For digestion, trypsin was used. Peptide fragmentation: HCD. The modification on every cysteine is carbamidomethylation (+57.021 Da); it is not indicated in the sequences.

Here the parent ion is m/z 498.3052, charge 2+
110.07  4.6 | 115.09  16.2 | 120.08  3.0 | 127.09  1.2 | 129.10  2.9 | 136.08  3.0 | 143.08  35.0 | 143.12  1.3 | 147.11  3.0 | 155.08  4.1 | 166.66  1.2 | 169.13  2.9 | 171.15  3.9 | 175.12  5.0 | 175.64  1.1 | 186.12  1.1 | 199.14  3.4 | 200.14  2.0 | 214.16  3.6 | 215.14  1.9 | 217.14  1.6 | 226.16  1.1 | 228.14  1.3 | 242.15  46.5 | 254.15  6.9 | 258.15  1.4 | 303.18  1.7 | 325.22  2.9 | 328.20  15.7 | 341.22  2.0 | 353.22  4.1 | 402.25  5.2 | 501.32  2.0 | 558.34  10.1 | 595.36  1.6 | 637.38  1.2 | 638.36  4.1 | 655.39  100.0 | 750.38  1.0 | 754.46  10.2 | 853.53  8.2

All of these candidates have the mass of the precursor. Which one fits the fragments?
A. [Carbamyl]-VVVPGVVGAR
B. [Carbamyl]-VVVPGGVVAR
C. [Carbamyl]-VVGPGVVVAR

The peptide is [Carbamyl]-VVVPGVVGAR (A).

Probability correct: 99%
Peak labels:
655.39 y7
242.15 b2
143.08 b1
115.09 a1
328.20 y7^2+
754.46 y8
558.34 y6
853.53 y9
254.15 VPG internal
402.25 y4
175.12 y1
638.36 y7-NH3
353.22 VVPG internal
155.08 PG internal
171.15 VV-CO internal
214.16 a2
199.14 VV internal
341.22 b3
501.32 y5
303.18 y3
228.14 VGA internal
127.09 PG-CO internal